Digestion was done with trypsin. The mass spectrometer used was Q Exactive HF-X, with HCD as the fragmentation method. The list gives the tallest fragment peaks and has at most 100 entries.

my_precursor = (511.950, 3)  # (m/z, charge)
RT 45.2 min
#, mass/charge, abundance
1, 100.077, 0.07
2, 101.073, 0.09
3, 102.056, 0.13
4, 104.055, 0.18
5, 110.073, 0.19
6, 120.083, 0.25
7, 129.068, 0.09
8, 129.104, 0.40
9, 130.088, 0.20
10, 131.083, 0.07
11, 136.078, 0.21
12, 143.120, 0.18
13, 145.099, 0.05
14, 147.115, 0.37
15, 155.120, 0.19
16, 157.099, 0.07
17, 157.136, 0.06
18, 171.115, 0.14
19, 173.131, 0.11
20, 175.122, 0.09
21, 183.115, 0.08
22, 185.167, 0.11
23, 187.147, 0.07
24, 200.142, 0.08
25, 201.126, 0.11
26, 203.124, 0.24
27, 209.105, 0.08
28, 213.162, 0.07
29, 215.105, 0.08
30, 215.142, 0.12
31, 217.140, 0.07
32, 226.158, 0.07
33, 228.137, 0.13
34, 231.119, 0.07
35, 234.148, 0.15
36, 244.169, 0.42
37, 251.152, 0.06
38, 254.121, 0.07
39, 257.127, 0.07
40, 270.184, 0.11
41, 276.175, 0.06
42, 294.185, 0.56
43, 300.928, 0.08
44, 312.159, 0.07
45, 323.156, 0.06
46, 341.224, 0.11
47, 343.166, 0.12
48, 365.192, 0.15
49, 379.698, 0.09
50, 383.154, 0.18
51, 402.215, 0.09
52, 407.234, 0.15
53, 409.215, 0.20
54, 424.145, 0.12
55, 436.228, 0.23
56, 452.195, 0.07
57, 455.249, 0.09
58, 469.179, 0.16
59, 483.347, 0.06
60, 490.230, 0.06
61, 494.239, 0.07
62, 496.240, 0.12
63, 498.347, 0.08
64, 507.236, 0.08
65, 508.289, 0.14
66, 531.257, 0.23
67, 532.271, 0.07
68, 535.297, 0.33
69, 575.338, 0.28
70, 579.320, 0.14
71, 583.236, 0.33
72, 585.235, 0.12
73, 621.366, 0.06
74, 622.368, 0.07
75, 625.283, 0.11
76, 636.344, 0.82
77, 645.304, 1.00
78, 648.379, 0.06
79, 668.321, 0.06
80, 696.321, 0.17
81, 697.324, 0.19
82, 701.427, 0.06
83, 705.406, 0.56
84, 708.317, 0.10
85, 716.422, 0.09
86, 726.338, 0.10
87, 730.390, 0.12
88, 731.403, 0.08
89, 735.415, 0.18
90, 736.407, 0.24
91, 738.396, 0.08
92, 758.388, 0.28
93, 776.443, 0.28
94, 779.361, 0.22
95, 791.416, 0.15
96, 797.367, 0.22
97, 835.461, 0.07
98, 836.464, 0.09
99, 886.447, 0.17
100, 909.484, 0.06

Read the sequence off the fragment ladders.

The precursor appears at m/z 511.950 with charge 3+; its neutral mass is 1532.828 Da.

y ions, from the C-terminus, starting at water plus a proton (19.018):
y1 147.115: +128.097 = K
y2 234.148: +87.033 = S
y3 365.192: +131.044 = M
y4 436.228: +71.036 = A
y5 535.297: +99.069 = V
y6 648.379: +113.082 = L/I
y7 705.406: +57.027 = G
y8 776.443: +71.037 = A
From the end of the y ladder to the whole peptide (MH+): 757.39 = a stretch that the mass alone does not identify

b fragments, read from the N-terminus, starting with one proton (1.007):
b? 402.215: +401.208 = a stretch that the mass alone does not identify
b? 531.257: +129.042 = E
b? 645.304: +114.047 = N
b? 758.388: +113.084 = L/I
b? 886.447: +128.059 = a gap consistent with Q, or A + G

The steps fix (401.208 Da)ENLAGLVAMSK, where a mass stands for residues that they leave open. Leu and Ile weigh the same, so both are written L.

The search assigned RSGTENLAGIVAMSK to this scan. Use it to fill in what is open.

RSGT accounts for the 401.208 gap (calc. 401.202).
Calculated mass 1532.798 Da; observed 1532.828 Da.

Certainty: fairly high, 90%
Marked peaks:
mz,ion
102.056,immonium E
104.055,immonium M
129.104,y1-H2O
130.088,y1-NH3
147.115,y1
234.148,y2
257.127,b5-H2O 2+
270.184,int. GIV
323.156,b6 2+
341.224,int. AGIV
365.192,y3
379.698,b7 2+
402.215,b4
436.228,y4
531.257,b5
535.297,y5
645.304,b6
648.379,y6
705.406,y7
730.390,a7
758.388,b7
776.443,y8
886.447,b9
Further peaks fit a co-eluting peptide: AHGEGMIVDTIYPK, charge 3, m/z 510.93; its peaks: b2 209.105, y2 244.169, y3 407.234, b5 452.195, b6 583.236, y5 621.366, b7 696.321, y7 835.461